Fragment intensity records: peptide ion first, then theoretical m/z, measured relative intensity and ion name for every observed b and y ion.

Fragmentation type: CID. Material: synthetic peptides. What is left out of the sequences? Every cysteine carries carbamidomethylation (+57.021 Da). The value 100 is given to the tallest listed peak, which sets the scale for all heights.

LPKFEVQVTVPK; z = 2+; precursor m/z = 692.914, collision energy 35
587.85(100%) (y10++)
636.37(66%) (y11++)
1141.66(43%) (b10)
1046.59(30%) (y9)
671.41(17%) (y6)
244.17(16%) (y2)
615.35(14%) (b5)
899.52(14%) (y8)
770.48(9%) (y7)
1174.68(9%) (y10)
486.31(7%) (b4)
619.86(7%) (b11++)
339.24(6%) (b3)
343.23(6%) (y3)
444.28(6%) (y4)
543.35(6%) (y5)
941.55(6%) (b8)
1042.59(6%) (b9)
571.33(5%) (b10++)
714.42(5%) (b6)
471.28(3%) (b8++)
842.48(3%) (b7)
211.14(1%) (b2)
357.71(1%) (b6++)

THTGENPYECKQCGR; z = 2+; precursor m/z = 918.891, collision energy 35
799.84(100%) (y13++)
1197.51(85%) (y9)
808.36(42%) (y6)
1311.56(40%) (y10)
640.27(25%) (b6)
1497.62(25%) (y12)
900.38(22%) (b8)
1029.43(20%) (b9)
1598.67(17%) (y13)
749.31(15%) (y12++)
868.37(15%) (y14++)
520.23(14%) (y4)
937.40(14%) (y7)
526.23(13%) (b5)
648.32(12%) (y5)
656.28(10%) (y10++)
1317.55(10%) (b11)
392.17(9%) (y3)
1100.46(8%) (y8)
1189.46(7%) (b10)
340.16(6%) (b3)
599.26(6%) (y9++)
1440.60(4%) (y11)
595.23(3%) (b10++)
737.32(2%) (b7)
1445.61(2%) (b12)
1662.66(2%) (b14)
397.18(1%) (b4)
720.80(1%) (y11++)
831.84(1%) (b14++)

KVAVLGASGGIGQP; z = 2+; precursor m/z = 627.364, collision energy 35
569.83(100%) (b13++)
1138.66(30%) (b13)
953.58(14%) (b11)
511.36(13%) (b5)
615.31(13%) (y7)
398.28(10%) (b4)
639.42(10%) (b7)
856.45(8%) (y10)
743.37(7%) (y9)
955.52(7%) (y11)
1010.60(6%) (b12)
1026.56(6%) (y12)
726.45(5%) (b8)
528.28(4%) (y6)
568.38(4%) (b6)
228.17(3%) (b2)
299.21(3%) (b3)
301.15(3%) (y3)
686.35(3%) (y8)
840.49(3%) (b10)
420.75(2%) (b10++)
471.26(2%) (y5)
477.29(2%) (b11++)
505.80(2%) (b12++)
244.13(1%) (y2)
783.47(1%) (b9)

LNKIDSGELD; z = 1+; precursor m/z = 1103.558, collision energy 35
970.52(100%) (b9)
857.44(56%) (b8)
876.43(25%) (y8)
584.34(24%) (b5)
469.31(18%) (b4)
671.37(12%) (b6)
728.39(7%) (b7)
748.34(6%) (y7)
990.47(5%) (y9)
356.23(3%) (b3)
520.22(2%) (y5)
635.25(2%) (y6)

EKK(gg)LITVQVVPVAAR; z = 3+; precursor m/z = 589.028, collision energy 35
513.31(100%) (y5)
577.35(49%) (b9++)
626.88(46%) (b10++)
612.38(39%) (y6)
711.45(23%) (y7)
613.37(16%) (b4)
527.82(15%) (b8++)
839.51(15%) (y8)
420.26(9%) (y8++)
726.45(8%) (b5)
257.16(7%) (y5++)
463.79(7%) (b7++)
926.57(6%) (b7)
469.79(4%) (y9++)
520.32(4%) (y10++)
307.19(3%) (b4++)
827.50(3%) (b6)
258.14(2%) (b2)
317.19(2%) (y3)
416.26(2%) (y4)
675.41(2%) (b11++)
754.47(2%) (y13++)
760.46(2%) (b13++)
1252.76(1%) (b10)

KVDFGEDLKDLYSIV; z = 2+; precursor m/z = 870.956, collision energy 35
812.42(100%) (b14++)
791.36(21%) (b7)
712.36(19%) (b12++)
755.87(16%) (b13++)
904.44(16%) (b8)
1032.54(12%) (b9)
950.56(11%) (y8)
1260.65(11%) (b11)
676.33(10%) (b6)
1147.56(10%) (b10)
1398.72(10%) (y12)
1423.71(10%) (b12)
343.20(5%) (b3)
574.29(5%) (b10++)
837.47(5%) (y7)
490.27(4%) (b4)
630.83(4%) (b11++)
699.86(4%) (y12++)
1251.65(4%) (y11)
1065.58(3%) (y9)
1513.74(3%) (y13)
757.37(2%) (y13++)
1510.74(2%) (b13)
547.29(1%) (b5)
594.35(1%) (y5)
806.91(1%) (y14++)
1194.63(1%) (y10)

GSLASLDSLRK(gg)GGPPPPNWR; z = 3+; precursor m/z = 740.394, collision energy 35
946.00(100%) (y16++)
432.23(98%) (y7++)
678.87(76%) (b13++)
863.45(63%) (y7)
766.40(58%) (y6)
902.48(52%) (y15++)
669.35(51%) (y5)
788.43(51%) (y13++)
731.36(42%) (b8)
845.94(42%) (y14++)
727.39(34%) (b14++)
1356.72(33%) (b13)
981.52(29%) (y17++)
688.37(26%) (y11++)
920.47(24%) (y8)
650.35(23%) (b12++)
383.70(20%) (y6++)
844.44(20%) (b9)
610.32(16%) (y10++)
572.29(14%) (y4)
1000.54(14%) (b10)
335.18(13%) (y5++)
977.50(12%) (y9)
1023.03(10%) (b19++)
329.18(9%) (b4)
460.74(9%) (y8++)
644.33(9%) (b7)
621.84(8%) (b11++)
1038.06(8%) (y18++)
929.99(7%) (b18++)
824.44(6%) (b16++)
1299.70(6%) (b12)
258.14(5%) (b3)
416.21(5%) (b5)
775.92(5%) (b15++)
475.24(4%) (y3)
500.77(4%) (b10++)
872.97(4%) (b17++)
361.20(3%) (y2)
529.30(3%) (b6)
286.65(2%) (y4++)
1219.63(2%) (y10)
1242.68(2%) (b11)
489.25(1%) (y9++)

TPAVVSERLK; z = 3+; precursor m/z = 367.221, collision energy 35
499.80(100%) (y9++)
451.28(82%) (y8++)
416.30(26%) (y3)
199.11(18%) (b2)
147.11(10%) (y1)
270.14(6%) (b3)
477.27(6%) (b9++)
632.37(6%) (y5)
208.65(4%) (y3++)
260.20(4%) (y2)
273.17(4%) (y4++)
316.69(4%) (y5++)
420.73(4%) (b8++)
545.34(4%) (y4)
731.44(4%) (y6)
468.28(2%) (b5)

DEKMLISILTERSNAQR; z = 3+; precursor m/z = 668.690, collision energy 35
817.41(100%) (b7)
816.45(70%) (y14++)
750.93(54%) (y13++)
694.39(27%) (y12++)
880.50(20%) (y15++)
637.84(18%) (y11++)
504.21(8%) (b4)
537.79(5%) (y9++)
617.30(5%) (b5)
481.24(3%) (y8++)
594.33(3%) (y10++)
730.38(3%) (b6)
366.20(2%) (y6++)
373.17(2%) (b3)
572.82(2%) (b10++)
731.39(2%) (y6)
575.29(1%) (y5)
945.02(1%) (y16++)

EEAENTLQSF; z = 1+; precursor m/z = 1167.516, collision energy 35
915.41(100%) (b8)
1002.44(85%) (b9)
787.35(73%) (b7)
674.26(27%) (b6)
909.43(25%) (y8)
838.39(22%) (y7)
709.35(20%) (y6)
595.31(12%) (y5)
494.26(8%) (y4)
573.22(8%) (b5)
381.18(7%) (y3)
459.17(5%) (b4)
330.13(3%) (b3)

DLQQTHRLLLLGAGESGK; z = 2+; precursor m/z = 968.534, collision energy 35
911.02(100%) (y17++)
1331.78(81%) (b11)
605.29(69%) (y7)
1218.70(58%) (b10)
718.37(48%) (y8)
1105.61(45%) (b9)
831.46(39%) (y9)
823.45(29%) (b15++)
1459.84(22%) (b13)
879.44(19%) (b7)
477.23(17%) (y5)
866.97(17%) (b16++)
944.54(17%) (y10)
1057.63(17%) (y11)
1350.79(17%) (y13)
895.48(16%) (b17++)
1388.80(15%) (b12)
1645.90(14%) (b15)
1213.73(13%) (y12)
1451.83(13%) (y14)
553.31(12%) (b9++)
609.85(11%) (b10++)
758.93(11%) (b14++)
548.27(10%) (y6)
726.42(10%) (y14++)
730.42(10%) (b13++)
992.53(10%) (b8)
666.39(9%) (b11++)
790.45(9%) (y15++)
854.48(9%) (y16++)
291.17(8%) (y3)
694.90(8%) (b12++)
723.34(6%) (b6)
1579.89(5%) (y15)
420.21(4%) (y4)
1516.86(4%) (b14)
607.37(3%) (y12++)
357.18(2%) (b3)
529.32(2%) (y11++)
586.28(2%) (b5)
675.90(2%) (y13++)
485.24(1%) (b4)
1732.93(1%) (b16)

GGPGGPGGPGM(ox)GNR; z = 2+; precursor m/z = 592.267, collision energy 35
535.25(100%) (y12++)
858.39(62%) (y9)
429.70(35%) (y9++)
647.29(24%) (y6)
326.15(21%) (b5)
563.76(17%) (y13++)
704.31(17%) (y7)
458.21(16%) (y10++)
537.24(13%) (b8)
915.41(13%) (y10)
480.22(8%) (b7)
761.34(8%) (y8)
346.18(7%) (y3)
486.72(6%) (y11++)
550.24(6%) (y5)
423.20(5%) (b6)
972.43(5%) (y11)
269.12(4%) (b4)
493.22(4%) (y4)
1009.42(4%) (b13)
838.35(3%) (b11)
175.12(2%) (y1)
691.32(2%) (b10)
212.10(1%) (b3)
634.29(1%) (b9)
895.37(1%) (b12)

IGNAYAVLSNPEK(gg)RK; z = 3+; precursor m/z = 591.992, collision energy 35
802.45(100%) (b8)
709.89(93%) (y11++)
628.36(63%) (y10++)
830.94(59%) (y14++)
745.41(52%) (y12++)
543.31(28%) (y8++)
486.76(16%) (y7++)
356.19(11%) (b4)
519.26(9%) (b5)
285.16(7%) (b3)
443.25(7%) (y6++)
771.45(7%) (y5)
545.35(4%) (y3)
814.43(4%) (b14++)
386.23(3%) (y5++)
171.11(2%) (b2)
337.70(2%) (y4++)
689.36(2%) (b7)
736.38(2%) (b13++)
972.52(2%) (y7)
674.39(1%) (y4)
885.49(1%) (y6)

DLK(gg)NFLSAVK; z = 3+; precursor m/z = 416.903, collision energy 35
404.25(100%) (y4)
510.80(58%) (y8++)
517.33(39%) (y5)
366.69(18%) (b5++)
229.12(15%) (b2)
502.26(13%) (b8++)
389.73(11%) (y7++)
732.37(8%) (b5)
317.22(7%) (y3)
423.23(6%) (b6++)
471.26(6%) (b3)
567.34(6%) (y9++)
202.63(5%) (y4++)
259.17(5%) (y5++)
293.15(5%) (b4++)
332.71(5%) (y6++)
466.75(4%) (b7++)
585.30(4%) (b4)
664.40(4%) (y6)
236.13(3%) (b3++)
147.11(2%) (y1)
246.18(2%) (y2)
551.80(2%) (b9++)
778.45(2%) (y7)